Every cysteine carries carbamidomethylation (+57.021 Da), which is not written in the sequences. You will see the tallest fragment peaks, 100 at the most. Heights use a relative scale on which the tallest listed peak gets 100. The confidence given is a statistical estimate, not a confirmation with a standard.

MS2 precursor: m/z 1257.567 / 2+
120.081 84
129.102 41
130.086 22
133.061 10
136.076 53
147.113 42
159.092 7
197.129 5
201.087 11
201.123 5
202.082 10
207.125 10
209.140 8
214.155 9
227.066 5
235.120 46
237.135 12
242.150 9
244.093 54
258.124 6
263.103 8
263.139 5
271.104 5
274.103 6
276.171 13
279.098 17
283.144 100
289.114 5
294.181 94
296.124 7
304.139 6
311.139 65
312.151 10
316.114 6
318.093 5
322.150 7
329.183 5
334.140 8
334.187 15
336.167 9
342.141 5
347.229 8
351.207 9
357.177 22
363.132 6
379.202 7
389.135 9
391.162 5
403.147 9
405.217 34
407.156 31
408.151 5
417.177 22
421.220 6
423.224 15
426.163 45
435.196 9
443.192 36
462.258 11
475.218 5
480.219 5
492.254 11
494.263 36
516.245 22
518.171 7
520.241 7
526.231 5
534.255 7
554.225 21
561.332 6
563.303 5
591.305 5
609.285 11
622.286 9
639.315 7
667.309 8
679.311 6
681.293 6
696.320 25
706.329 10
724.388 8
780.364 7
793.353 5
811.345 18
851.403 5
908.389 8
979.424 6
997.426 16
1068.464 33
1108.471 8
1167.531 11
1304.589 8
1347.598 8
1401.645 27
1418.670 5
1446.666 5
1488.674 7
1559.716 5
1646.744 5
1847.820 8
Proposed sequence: FYDQLSNSASPHVAWDSDAEFK (confidence 0.99)
Modifications: none
Calculated mass: 2513.1135 Da
Share of listed intensity explained: 80%
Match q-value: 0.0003
Protein: Major outer sheath protein (TDE_0405, F7IWF6)
Protein's organism: Treponema denticola
Matched peaks: 120.081 is immonium F, 129.102 is y1-H2O, 130.086 is y1-NH3, 136.076 is immonium Y, 147.113 is y1, 159.092 is immonium W, 201.087 is int AE, 201.123 is int LS, 202.082 is int SN, 207.125 is int PH-CO, 209.140 is int HV-CO, 214.155 is int QL-CO, 235.120 is int PH, 237.135 is int HV, 242.150 is int QL, 244.093 is int DQ, 258.124 is int AW, 271.104 is int SNS-H2O, 274.103 is int SDA, 276.171 is y2-H2O, 279.098 is int YD, 283.144 is a2, 289.114 is int SNS, 294.181 is y2, 304.139 is int SPH-H2O, 311.139 is b2, 316.114 is int DAE, 318.093 is int DSD, 322.150 is int SPH, 329.183 is int QLS, 334.187 is int PHV, 357.177 is int DQL, 403.147 is int SDAE, 405.217 is y3-H2O, 407.156 is int YDQ, 421.220 is int SPHV, 423.224 is y3, 426.163 is b3, 494.263 is y4, 520.241 is int YDQL, 526.231 is a4, 554.225 is b4, 591.305 is int PHVAW, 609.285 is y5, 639.315 is a5, 667.309 is b5, 696.320 is y6, 706.329 is int PHVAWD, 780.364 is y14^2, 811.345 is y7, 979.424 is y8-H2O, 997.426 is y8, 1068.464 is y9, 1167.531 is y10, 1304.589 is y11, 1347.598 is b12, 1401.645 is y12, 1418.670 is a13, 1446.666 is b13, 1488.674 is y13, 1559.716 is y14, 1646.744 is y15, 1847.820 is y17

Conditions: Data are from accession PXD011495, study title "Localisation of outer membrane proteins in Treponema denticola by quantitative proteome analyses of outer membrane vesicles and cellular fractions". Organism(s): Treponema denticola ATCC 35405. Experimental condition: strain: ATCC 35405. Cleaved with trypsin. For these measurements the instrument was Q Exactive and fragmentation was done by HCD.